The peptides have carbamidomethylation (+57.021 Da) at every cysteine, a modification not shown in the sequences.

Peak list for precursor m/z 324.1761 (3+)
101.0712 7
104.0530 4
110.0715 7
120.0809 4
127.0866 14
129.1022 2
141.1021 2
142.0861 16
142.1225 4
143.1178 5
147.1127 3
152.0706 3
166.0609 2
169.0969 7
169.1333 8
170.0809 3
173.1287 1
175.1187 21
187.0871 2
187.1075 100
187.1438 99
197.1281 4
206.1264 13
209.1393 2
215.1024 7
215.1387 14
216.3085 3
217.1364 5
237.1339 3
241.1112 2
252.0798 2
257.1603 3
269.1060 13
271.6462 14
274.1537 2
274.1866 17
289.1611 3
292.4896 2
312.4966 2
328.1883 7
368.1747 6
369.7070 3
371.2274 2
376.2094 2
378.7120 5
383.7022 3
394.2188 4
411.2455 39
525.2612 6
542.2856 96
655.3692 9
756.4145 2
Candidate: DVTIMHVR - 99%
Mods: none
Elemental formula: C41H71N13O12S
Mass error: -0.1 ppm
Share of listed intensity explained: 82%
Backbone bonds with an ion: 6 of 7
Precursor neutral mass: 969.506 Da
Residues whose order the peaks leave open: D1-V2
Peak identities:
* 104.0530 = immonium M
* 110.0715 = immonium H
* 175.1187 = y1
* 187.1075 = a2
* 187.1438 = int(TI-CO)
* 197.1281 = int(TI-H2O)
* 206.1264 = y3^2
* 209.1393 = int(HV-CO)
* 215.1024 = b2
* 215.1387 = int(TI)
* 237.1339 = int(HV)
* 241.1112 = int(MH-CO)
* 257.1603 = y2-NH3
* 269.1060 = int(MH)
* 271.6462 = y4^2
* 274.1866 = y2
* 328.1883 = y5^2
* 368.1747 = int(MHV)
* 369.7070 = y6-H2O^2
* 378.7120 = y6^2
* 394.2188 = y3-NH3
* 411.2455 = y3
* 525.2612 = y4-NH3
* 542.2856 = y4
* 655.3692 = y5
* 756.4145 = y6

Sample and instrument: The sample: organism: microbial mat metagenome (Epsilon- and Gammaproteobacteria); material: filamentous microbial biofilm; setting: shallow-water marine gas vent, about 3 m depth; extract: total protein, Laemmli buffer and urea, in-gel trypsin digest; method: label-free nanoLC-MS/MS, C18, Q Exactive HF, data-dependent acquisition. The proteins had been digested by trypsin.